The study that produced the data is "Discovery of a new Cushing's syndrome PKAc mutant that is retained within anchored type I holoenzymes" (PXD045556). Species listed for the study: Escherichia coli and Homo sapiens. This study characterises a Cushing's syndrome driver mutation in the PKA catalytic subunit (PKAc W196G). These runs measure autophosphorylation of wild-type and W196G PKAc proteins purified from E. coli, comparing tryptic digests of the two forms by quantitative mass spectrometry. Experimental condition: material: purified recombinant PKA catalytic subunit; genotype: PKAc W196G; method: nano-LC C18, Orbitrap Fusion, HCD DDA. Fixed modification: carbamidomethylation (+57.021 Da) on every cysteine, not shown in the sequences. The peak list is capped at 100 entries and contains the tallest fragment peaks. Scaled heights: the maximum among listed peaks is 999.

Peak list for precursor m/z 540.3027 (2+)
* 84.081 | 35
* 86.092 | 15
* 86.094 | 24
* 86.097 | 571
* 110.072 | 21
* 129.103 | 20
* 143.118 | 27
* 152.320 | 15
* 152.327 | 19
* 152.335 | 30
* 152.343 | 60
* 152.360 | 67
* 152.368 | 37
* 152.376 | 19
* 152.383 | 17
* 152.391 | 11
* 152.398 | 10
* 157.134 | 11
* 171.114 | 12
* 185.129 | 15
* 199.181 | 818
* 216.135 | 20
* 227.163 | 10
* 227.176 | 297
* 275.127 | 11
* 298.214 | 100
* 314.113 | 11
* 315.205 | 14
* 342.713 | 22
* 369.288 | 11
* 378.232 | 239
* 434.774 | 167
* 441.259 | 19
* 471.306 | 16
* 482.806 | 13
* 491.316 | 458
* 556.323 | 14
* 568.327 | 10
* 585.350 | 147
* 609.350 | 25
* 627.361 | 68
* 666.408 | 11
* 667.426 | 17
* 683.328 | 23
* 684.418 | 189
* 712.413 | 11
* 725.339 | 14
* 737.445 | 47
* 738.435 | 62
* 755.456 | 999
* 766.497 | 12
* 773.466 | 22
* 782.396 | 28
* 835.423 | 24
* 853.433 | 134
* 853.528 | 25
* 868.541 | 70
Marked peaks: 755.456 [y7-H3PO4], 199.181 [a2], 86.097 [imm L/I], 491.316 [prec-H3PO4^2], 227.176 [b2], 378.232 [y7-H3PO4^2], 684.418 [y6-H3PO4], 434.774 [y8-H3PO4^2], 585.350 [y5-H3PO4], 853.433 [y7], 298.214 [b3], 868.541 [y8-H3PO4], 84.081 [imm K-NH3], 782.396 [y6], 143.118 [internal-AV-CO], 835.423 [y7-H2O], 683.328 [y5], 342.713 [y6-H3PO4^2], 129.103 [y1-H2O], 216.135 [y2-H3PO4], 441.259 [internal-AVNR], 667.426 [b6], 471.306 [y4-H3PO4], 185.129 [internal-IA], 315.205 [y3-H3PO4], 766.497 [b7], 171.114 [internal-AV], 314.113 [y2], 157.134 [internal-IA-CO]
Suggested sequence: LIAVNRVS[Phospho]K (confident, 99%)
Modified residues: phosphorylation on S8
Calculated monoisotopic mass: 1078.5900 Da
Observed mass: 1078.591 Da
Stretches of unproven order: N5-R6, S8-K9